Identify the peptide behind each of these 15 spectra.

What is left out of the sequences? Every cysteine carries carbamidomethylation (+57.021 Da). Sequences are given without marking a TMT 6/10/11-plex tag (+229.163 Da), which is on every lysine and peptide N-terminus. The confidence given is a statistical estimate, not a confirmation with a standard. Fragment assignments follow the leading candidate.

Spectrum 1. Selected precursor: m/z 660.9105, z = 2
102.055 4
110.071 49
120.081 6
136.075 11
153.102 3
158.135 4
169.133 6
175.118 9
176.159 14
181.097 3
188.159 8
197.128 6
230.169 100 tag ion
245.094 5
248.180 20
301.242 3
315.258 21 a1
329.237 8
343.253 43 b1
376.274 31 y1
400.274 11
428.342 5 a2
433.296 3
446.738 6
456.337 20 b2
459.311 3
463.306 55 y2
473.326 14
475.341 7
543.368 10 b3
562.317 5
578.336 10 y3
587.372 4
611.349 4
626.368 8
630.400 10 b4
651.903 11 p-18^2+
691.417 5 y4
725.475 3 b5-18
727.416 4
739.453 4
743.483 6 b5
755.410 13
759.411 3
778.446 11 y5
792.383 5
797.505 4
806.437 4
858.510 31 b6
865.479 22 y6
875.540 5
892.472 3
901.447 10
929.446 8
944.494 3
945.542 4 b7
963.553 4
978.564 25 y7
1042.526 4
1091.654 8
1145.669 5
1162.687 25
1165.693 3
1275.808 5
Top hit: LLSSIDSK (confidence 0.99)
Intensity explained: 55%; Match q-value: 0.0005; Order not fixed by the main ion series: none

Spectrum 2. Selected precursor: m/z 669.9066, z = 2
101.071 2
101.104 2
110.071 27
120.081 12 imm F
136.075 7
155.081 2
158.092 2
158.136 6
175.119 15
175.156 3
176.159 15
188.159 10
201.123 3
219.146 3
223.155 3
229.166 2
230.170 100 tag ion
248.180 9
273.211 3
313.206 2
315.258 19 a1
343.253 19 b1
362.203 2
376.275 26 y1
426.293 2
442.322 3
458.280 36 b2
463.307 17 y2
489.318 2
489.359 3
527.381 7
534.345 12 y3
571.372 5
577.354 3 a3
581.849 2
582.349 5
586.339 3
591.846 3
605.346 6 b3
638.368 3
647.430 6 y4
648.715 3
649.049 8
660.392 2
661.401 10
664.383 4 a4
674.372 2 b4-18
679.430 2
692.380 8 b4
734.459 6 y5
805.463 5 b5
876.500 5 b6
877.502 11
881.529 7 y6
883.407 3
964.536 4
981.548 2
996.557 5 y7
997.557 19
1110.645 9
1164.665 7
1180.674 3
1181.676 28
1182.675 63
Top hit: IDFSLASK (confidence 0.99)
Intensity explained: 48%; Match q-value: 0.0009; Order not fixed by the main ion series: none

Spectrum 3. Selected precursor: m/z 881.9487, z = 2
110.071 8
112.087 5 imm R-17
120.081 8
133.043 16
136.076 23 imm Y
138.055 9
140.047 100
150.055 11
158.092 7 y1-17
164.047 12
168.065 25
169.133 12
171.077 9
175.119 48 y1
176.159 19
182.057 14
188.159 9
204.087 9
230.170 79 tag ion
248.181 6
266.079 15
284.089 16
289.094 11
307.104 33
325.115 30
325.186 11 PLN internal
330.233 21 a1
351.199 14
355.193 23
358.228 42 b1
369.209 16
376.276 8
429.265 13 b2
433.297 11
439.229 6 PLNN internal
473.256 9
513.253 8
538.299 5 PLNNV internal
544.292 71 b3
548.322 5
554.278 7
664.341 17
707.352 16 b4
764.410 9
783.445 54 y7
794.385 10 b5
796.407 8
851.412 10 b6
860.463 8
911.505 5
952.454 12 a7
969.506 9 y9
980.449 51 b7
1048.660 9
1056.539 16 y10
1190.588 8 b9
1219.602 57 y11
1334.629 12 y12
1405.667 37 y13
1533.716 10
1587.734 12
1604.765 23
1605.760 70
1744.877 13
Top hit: QADYSGEPLNNVAR (confidence 0.99)
Intensity explained: 49%; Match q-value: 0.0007; Order not fixed by the main ion series: P8-L9, N10-A13

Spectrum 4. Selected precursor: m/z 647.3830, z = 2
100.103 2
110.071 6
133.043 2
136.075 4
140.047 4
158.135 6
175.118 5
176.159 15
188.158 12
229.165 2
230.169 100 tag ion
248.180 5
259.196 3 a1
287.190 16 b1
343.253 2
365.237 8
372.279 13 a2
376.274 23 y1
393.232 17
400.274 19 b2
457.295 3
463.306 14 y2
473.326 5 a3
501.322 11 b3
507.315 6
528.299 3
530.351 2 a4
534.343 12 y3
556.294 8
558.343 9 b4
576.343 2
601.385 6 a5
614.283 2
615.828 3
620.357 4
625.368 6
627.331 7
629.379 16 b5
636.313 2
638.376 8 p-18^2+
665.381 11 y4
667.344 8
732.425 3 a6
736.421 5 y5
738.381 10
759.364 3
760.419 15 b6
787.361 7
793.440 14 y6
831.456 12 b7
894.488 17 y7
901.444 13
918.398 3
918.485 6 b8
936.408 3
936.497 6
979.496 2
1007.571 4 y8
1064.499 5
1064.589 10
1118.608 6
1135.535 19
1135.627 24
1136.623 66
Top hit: GLTGAMASK (confidence 0.99)
Intensity explained: 52%; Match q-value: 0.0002; Order not fixed by the main ion series: none

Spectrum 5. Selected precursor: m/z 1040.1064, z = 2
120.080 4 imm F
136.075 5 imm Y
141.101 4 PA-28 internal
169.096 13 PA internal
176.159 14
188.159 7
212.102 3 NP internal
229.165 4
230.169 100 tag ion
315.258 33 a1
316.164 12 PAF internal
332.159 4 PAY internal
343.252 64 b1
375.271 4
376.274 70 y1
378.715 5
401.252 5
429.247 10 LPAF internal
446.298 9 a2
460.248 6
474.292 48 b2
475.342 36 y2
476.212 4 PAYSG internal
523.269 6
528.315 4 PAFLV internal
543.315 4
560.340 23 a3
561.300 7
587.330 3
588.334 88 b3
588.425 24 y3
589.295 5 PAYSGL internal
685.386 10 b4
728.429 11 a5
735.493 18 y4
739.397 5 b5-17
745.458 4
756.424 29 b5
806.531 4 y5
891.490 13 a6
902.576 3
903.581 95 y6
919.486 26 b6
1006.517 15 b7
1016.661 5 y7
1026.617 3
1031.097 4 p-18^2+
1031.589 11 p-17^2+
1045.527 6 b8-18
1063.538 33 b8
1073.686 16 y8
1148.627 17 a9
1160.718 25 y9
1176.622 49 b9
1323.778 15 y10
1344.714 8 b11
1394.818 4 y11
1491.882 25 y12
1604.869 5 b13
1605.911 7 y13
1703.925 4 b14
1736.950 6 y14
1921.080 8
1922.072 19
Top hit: LMNPAYSGLPAFLVK (confidence 0.99)
Intensity explained: 91%; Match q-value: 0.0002; Order not fixed by the main ion series: none

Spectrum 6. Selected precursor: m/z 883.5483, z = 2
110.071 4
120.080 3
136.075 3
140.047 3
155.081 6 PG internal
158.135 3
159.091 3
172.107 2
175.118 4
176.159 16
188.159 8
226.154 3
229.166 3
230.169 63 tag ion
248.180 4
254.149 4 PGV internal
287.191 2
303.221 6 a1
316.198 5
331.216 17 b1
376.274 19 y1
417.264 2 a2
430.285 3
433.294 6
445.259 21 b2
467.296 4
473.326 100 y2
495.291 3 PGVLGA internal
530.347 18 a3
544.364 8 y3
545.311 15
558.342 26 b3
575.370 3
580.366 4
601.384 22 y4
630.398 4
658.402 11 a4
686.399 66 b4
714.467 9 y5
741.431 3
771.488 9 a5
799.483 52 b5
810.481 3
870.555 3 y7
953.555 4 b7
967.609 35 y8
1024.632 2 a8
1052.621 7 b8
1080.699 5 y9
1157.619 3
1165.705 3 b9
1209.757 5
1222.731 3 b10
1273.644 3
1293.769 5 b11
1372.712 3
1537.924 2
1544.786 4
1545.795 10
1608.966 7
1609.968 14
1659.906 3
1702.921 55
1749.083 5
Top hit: TNIQLPGVLGAPK (confidence 0.99)
Intensity explained: 70%; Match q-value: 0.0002; Order not fixed by the main ion series: none

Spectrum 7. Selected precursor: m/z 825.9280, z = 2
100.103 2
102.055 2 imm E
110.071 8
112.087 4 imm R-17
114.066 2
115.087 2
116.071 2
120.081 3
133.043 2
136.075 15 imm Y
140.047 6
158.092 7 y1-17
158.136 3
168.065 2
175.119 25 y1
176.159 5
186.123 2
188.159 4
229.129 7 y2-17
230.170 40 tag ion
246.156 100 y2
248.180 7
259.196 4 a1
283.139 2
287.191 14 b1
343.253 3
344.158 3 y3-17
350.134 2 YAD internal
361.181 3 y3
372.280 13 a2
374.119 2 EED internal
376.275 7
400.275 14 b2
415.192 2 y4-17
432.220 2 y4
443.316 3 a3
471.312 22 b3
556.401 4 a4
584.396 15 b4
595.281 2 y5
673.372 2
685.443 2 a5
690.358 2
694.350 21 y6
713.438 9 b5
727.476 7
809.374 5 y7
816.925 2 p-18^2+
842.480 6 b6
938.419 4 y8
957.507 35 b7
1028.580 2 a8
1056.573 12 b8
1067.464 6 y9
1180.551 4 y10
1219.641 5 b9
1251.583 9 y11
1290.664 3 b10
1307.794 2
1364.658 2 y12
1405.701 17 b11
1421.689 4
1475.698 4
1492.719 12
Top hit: GIAIEEDVYADAR (confidence 0.99)
Intensity explained: 83%; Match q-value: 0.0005; Order not fixed by the main ion series: none

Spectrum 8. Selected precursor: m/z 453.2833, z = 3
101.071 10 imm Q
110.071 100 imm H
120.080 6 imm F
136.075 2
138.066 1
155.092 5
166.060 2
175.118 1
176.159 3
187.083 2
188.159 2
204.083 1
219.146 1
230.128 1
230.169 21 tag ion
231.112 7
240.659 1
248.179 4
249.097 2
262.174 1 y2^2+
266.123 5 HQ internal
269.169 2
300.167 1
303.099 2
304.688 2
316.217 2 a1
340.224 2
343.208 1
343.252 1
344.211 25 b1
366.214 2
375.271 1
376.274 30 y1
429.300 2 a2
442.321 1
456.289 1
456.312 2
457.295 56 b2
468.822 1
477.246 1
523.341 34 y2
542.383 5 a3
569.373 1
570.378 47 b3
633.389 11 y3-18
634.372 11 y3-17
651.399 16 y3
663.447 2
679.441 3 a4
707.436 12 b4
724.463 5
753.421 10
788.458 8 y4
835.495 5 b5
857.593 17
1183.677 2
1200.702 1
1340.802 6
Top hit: NIIHQFK (confidence 0.99)
Intensity explained: 80%; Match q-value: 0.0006; Order not fixed by the main ion series: none

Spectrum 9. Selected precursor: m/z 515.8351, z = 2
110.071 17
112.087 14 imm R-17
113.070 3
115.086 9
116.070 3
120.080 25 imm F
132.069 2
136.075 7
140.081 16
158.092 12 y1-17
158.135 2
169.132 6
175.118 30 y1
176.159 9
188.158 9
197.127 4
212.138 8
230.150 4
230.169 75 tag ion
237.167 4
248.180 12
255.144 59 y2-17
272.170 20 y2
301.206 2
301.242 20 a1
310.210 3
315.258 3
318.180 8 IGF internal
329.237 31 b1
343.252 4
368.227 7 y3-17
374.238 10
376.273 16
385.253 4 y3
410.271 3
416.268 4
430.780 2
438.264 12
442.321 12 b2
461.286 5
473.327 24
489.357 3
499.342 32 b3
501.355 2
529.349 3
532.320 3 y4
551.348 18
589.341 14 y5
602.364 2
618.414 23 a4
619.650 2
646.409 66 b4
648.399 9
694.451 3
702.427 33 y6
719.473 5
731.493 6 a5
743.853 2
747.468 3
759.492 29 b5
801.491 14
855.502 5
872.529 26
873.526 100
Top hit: VIGFLPR (confidence 0.99)
Intensity explained: 56%; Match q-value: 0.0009; Order not fixed by the main ion series: none

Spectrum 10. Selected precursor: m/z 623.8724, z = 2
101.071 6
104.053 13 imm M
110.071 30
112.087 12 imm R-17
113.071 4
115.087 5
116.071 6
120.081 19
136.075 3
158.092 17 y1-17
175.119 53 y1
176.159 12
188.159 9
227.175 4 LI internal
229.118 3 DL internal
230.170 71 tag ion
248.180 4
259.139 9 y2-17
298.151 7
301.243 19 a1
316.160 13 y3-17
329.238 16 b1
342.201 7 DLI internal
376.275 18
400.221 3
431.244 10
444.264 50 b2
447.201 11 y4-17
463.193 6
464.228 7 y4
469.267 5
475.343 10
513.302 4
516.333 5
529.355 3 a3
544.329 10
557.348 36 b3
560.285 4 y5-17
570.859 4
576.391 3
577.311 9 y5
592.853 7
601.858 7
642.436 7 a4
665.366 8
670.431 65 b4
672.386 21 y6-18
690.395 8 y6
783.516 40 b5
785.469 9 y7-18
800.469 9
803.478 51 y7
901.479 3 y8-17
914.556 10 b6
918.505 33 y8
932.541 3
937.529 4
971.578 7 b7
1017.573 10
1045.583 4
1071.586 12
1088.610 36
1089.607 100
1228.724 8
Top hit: VDLIIMGTR (confidence 0.99)
Intensity explained: 61%; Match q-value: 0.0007; Order not fixed by the main ion series: none

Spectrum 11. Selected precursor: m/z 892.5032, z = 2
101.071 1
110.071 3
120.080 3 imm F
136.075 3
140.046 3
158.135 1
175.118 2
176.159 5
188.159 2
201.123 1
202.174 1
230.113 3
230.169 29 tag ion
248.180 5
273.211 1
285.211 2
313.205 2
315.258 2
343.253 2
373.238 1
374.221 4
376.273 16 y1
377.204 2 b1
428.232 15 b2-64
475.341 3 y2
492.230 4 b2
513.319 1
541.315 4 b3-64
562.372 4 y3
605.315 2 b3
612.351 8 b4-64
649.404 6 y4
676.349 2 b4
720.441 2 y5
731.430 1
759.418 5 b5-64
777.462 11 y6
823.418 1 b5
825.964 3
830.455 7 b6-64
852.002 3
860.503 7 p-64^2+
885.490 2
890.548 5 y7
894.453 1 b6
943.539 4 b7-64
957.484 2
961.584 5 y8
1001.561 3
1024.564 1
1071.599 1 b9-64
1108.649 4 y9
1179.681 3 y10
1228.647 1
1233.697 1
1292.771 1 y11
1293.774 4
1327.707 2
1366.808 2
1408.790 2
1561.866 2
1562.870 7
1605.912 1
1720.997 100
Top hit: M(ox)DLAFALGASSVK (confidence 0.99)
Intensity explained: 46%; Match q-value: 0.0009; Order not fixed by the main ion series: none

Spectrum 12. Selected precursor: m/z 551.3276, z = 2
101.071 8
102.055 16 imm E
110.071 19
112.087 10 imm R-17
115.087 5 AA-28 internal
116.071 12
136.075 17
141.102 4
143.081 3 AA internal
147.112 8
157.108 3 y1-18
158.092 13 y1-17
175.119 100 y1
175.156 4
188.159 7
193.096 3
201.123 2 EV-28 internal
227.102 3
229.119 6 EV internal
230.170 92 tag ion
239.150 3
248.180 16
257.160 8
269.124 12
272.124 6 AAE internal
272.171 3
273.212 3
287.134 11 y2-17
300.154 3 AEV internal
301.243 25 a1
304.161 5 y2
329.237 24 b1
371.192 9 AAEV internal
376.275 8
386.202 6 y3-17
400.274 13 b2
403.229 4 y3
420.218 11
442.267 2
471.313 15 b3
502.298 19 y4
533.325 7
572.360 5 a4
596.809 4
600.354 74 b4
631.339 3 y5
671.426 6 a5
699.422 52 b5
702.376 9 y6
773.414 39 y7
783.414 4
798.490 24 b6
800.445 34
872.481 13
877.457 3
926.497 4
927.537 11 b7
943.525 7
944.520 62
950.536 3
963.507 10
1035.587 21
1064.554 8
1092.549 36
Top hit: VAAEVVER (confidence 0.99)
Intensity explained: 63%; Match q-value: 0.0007; Order not fixed by the main ion series: none

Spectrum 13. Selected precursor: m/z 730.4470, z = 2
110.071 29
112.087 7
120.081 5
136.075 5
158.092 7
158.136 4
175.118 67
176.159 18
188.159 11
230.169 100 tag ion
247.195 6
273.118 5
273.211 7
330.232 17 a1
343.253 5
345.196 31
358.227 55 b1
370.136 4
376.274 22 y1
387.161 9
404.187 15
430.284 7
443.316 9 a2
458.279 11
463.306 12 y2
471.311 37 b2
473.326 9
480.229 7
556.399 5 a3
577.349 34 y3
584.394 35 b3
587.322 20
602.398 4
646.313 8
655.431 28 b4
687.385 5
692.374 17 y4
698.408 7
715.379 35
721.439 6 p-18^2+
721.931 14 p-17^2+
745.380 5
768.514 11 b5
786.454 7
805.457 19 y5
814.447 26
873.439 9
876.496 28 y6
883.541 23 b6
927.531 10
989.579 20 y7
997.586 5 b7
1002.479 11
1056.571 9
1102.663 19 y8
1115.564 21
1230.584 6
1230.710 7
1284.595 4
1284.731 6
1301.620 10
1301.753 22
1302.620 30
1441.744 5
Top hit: QLLALDNSK (confidence 0.99)
Intensity explained: 49%; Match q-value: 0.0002; Order not fixed by the main ion series: none

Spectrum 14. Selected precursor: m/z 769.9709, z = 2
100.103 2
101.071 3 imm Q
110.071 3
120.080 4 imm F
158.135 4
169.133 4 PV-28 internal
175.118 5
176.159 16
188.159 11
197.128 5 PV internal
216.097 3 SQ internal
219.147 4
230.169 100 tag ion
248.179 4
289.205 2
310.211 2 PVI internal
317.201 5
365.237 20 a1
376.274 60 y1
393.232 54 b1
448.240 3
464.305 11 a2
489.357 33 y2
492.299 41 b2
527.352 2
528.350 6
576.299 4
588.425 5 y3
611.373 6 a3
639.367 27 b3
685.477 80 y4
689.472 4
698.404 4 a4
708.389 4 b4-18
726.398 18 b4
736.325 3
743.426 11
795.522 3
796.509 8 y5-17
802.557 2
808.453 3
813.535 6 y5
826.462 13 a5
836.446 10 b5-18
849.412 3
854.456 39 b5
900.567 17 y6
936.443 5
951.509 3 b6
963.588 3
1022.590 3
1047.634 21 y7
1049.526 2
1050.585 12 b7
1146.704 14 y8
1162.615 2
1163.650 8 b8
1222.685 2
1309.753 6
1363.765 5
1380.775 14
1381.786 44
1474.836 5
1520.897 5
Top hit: YVFSQPVIK (confidence 0.99)
Intensity explained: 76%; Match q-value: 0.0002; Order not fixed by the main ion series: none

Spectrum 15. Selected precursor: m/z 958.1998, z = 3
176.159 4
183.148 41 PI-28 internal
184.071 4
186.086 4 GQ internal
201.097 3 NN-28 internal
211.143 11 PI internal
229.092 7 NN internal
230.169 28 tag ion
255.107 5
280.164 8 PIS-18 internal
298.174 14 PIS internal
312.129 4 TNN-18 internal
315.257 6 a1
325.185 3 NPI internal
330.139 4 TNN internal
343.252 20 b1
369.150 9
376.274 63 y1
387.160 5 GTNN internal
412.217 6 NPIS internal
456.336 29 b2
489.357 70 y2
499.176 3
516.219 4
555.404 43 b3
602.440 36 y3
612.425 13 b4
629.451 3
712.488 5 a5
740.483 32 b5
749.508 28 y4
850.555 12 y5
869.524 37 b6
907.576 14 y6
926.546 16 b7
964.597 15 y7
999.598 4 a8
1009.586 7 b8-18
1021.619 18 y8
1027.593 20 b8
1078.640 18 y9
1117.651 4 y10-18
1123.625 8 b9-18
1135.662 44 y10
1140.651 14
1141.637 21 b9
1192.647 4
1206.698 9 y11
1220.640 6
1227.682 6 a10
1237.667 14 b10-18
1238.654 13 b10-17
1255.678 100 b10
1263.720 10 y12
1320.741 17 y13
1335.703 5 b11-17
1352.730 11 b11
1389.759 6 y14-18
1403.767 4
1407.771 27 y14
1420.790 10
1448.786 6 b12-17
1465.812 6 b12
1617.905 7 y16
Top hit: ILVGQEGTNNPISGGAGGGGGTFILK (confidence 0.99)
Intensity explained: 93%; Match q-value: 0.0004; Order not fixed by the main ion series: none

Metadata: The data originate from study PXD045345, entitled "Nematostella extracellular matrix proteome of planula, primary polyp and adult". The origin of the sample is Nematostella vectensis. The proteins underwent trypsin digestion. Instrument | Q Exactive.